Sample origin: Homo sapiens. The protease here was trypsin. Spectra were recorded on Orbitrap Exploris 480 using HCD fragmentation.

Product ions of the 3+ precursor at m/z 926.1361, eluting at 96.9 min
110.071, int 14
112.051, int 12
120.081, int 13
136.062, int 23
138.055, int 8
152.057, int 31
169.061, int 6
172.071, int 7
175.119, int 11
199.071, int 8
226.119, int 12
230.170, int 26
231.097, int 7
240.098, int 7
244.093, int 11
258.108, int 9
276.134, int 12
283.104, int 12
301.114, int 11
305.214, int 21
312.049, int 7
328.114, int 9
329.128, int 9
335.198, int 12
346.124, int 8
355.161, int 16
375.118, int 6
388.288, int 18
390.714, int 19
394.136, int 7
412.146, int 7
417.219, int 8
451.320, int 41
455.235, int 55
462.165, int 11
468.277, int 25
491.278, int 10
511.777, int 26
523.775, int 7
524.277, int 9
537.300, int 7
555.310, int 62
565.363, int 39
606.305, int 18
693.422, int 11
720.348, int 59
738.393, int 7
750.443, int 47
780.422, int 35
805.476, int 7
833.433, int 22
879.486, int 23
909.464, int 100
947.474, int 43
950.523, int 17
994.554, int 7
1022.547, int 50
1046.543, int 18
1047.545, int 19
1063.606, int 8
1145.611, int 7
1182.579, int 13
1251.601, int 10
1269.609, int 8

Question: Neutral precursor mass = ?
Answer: 2775.386 Da, calculated as (m/z − 1.00728) × 3.

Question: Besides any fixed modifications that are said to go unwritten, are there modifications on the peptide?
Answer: Yes, a TMTpro tag on the N-terminus, carbamidomethylation on C7 and a TMTpro tag on K19.

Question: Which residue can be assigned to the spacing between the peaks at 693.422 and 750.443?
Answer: A difference of 57.021 is observed; it matches glycine (G), residue mass 57.021.

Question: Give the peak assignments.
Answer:
226.119: int. PQ
231.097: int. TE
240.098: int. QE-H2O
258.108: int. QE
305.214: intact tag
328.114: int. DTE-H2O
346.124: int. DTE
355.161: int. PQE
451.320: y1
462.165: int. C[Carbamidomethyl]SVD
468.277: b1
537.300: b2-H2O
555.310: b2
565.363: y2
693.422: y3
750.443: y4
780.422: b4
879.486: y5
909.464: b5
950.523: y6
994.554: a6
1022.547: b6
1063.606: y7
1182.579: b7
1251.601: b8-H2O
1269.609: b8

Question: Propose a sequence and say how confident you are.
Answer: [TMTpro]-YSPQEIC[Carbamidomethyl]SVDTELAEGQNK[TMTpro] (prob. 99%)

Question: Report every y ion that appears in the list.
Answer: y1, y2, y3, y4, y5, y6 and y7.

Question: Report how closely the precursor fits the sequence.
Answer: We calculate m/z 926.1367, so the error is -0.6 ppm.

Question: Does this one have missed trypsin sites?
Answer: There are none.

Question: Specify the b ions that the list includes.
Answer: b1, b2, b4, b5, b6, b7 and b8.